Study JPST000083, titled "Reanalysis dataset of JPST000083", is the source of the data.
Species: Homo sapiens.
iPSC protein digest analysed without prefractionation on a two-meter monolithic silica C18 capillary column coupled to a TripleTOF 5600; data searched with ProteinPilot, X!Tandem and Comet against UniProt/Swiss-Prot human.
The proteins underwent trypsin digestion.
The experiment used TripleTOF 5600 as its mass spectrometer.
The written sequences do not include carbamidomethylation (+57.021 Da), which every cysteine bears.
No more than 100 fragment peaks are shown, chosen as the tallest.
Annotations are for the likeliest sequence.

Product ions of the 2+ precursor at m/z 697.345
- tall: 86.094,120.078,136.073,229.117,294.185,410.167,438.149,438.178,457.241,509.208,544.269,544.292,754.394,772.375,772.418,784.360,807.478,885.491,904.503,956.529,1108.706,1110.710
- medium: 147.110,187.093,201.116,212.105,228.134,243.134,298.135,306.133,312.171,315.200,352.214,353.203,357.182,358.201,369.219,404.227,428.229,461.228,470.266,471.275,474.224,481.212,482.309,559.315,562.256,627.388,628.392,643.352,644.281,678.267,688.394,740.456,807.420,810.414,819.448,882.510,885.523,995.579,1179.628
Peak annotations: [(294.185, "y_2 +FK"), (457.241, "y_3 +Y"), (544.269, "y_4 +S"), (643.352, "y_5 +V"), (772.375, "y_6 +E"), (509.208, "b_4"), (410.167, "a_3"), (481.212, "a_4"), (86.094, "Imm-L/I"), (136.073, "Imm-Y")]
Matches: {"[-17.0265]-QYYALEVSYFK": 0.99}
Mods: cyclisation to pyroglutamate on the N-terminus
Formula: C69H92N12O19
Share of listed intensity explained: 22%
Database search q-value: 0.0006
Protein: COP9 signalosome complex subunit 5 (COPS5, Q92905)
Residues: 220-230
Species: Homo sapiens
Measured neutral mass: 1392.675 Da